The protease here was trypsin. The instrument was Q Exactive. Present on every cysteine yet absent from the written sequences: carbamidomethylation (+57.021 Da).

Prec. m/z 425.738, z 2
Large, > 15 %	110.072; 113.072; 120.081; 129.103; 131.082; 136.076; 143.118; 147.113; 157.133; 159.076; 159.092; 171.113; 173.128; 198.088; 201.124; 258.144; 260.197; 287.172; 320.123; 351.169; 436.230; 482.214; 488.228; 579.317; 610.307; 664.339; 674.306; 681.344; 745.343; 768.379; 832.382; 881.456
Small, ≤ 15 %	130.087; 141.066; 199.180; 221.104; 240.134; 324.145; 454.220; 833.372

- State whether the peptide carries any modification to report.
  No modification to report.

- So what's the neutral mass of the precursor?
  The expression (m/z − 1.00728) × 2 evaluates to 849.461 Da.

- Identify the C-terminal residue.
  The residue is lysine (K).

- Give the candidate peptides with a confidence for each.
  TGIGFDIK (99%)

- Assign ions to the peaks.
  y1 at 147.113 | y2 at 260.197 | y5 at 579.317 | b2 at 159.076 | y1-H2O at 129.103 | y1-NH3 at 130.087 | b2-H2O at 141.066 | a2 at 131.082 | internal GFD at 320.123 | immonium F at 120.081
Likely also present: ASGILSAWHM(ox)GK (3+, m/z 425.22): y3 at 351.169 | y4 at 488.228 | y5 at 674.306 | y6 at 745.343 | y7 at 832.382